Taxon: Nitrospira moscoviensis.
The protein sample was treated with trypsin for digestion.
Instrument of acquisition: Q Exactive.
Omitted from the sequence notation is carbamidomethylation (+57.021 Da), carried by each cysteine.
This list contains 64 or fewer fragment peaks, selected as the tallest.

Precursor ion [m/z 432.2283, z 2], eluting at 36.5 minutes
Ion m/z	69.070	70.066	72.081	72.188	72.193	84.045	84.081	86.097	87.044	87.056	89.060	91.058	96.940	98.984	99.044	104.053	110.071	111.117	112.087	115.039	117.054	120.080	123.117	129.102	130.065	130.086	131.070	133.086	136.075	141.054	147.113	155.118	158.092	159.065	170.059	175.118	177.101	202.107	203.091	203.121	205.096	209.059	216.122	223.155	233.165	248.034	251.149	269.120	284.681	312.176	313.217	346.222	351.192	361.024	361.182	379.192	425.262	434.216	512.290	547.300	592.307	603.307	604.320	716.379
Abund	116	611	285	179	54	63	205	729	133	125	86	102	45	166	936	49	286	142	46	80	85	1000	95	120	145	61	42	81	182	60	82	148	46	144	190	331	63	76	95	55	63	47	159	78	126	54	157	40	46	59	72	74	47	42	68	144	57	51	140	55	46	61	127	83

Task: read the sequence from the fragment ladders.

The precursor's neutral mass is 862.442 Da, given m/z 432.2283 and charge 2+.

y fragments, read from the C-terminus, starting with one water and one proton (19.018):
y1 175.118: +156.100 = R
y2 312.176: +137.058 = H
y3 425.262: +113.086 = L/I
y4 512.290: +87.028 = S
y6 716.379: +204.089 = maybe F + G; order not shown
From the end of the y ladder to the whole peptide (MH+): 147.07 = F

So far the sequence reads F[204.089 Da]SLHR, with masses in place of the unread parts. L = Leu or Ile.

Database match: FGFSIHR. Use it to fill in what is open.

GF weighs 204.090, for the gap of 204.089.
Peptide mass: 862.445 Da (calculated).

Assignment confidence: 0.99
Labelled peaks: Imm-F = 120.08, Imm-L/I = 86.10, y1 = 175.12, Imm-H = 110.07, y4 = 512.29, y6 = 716.38, a2 = 177.10, b2 = 205.10, y2 = 312.18, y3 = 425.26, y1-NH3 = 158.09, Imm-R-NH3 = 112.09